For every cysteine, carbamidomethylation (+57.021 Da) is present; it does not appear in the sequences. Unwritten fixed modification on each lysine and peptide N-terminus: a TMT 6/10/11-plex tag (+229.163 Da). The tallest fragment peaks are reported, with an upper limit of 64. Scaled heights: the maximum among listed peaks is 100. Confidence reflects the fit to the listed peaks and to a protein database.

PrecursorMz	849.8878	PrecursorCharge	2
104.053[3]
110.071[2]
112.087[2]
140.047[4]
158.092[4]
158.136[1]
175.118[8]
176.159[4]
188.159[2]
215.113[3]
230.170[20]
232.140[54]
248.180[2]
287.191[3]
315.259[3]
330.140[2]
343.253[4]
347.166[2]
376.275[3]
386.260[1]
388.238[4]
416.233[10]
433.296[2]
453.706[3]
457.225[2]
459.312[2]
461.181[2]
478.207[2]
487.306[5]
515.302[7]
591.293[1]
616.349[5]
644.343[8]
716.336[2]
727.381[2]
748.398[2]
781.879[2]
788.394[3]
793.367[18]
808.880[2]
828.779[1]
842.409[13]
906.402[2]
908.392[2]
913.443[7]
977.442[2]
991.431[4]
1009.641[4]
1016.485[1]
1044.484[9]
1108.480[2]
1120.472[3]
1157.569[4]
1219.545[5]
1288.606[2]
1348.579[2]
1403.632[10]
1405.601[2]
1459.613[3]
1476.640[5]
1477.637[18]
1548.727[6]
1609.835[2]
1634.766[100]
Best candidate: GEVEM[Oxidation]DAMIMDGR
Match confidence: confident, 99%
Modifications: oxidation on M5 | Chemical formula: C65[13C]4H116N17[15N]O25S3 | Calculated monoisotopic mass: 1697.7626 Da | Error: -0.9 ppm | Share of listed intensity explained: 55% | Bond coverage: 12 of 12 | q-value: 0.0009 | From protein: Uncharacterized protein (NEMVEDRAFT_v1g160405, A7RM62) | Protein's organism: Nematostella vectensis
Peak assignments: y1 (175.118) | y2 (232.140) | y3 (347.166) | y4 (478.207) | y5 (591.293) | y7 (793.367) | y8 (908.392) | b1 (287.191) | b2 (416.233) | b3 (515.302) | b4 (644.343) | b6 (906.402) | b7 (977.442) | b8 (1108.480) | y1-NH3 (158.092) | y2-NH3 (215.113) | y3-NH3 (330.140) | y4-NH3 (461.181) | y9-CH4SO (991.431) | y10-CH4SO (1120.472) | y11-CH4SO (1219.545) | y12-CH4SO (1348.579) | b5-CH4SO (727.381) | b6-CH4SO (842.409) | b7-CH4SO (913.443) | b8-CH4SO (1044.484) | b9-CH4SO (1157.569) | b10-CH4SO (1288.606) | b11-CH4SO (1403.632) | a2 (388.238) | a3 (487.306) | a4 (616.349) | imm M (104.053) | imm R-NH3 (112.087) | whole tag (230.170)

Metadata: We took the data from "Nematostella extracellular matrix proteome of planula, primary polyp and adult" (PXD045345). The specimen is from Nematostella vectensis. Sample details: material: decellularized mesoglea (extracellular matrix). For digestion, trypsin was used. Instrument | Q Exactive.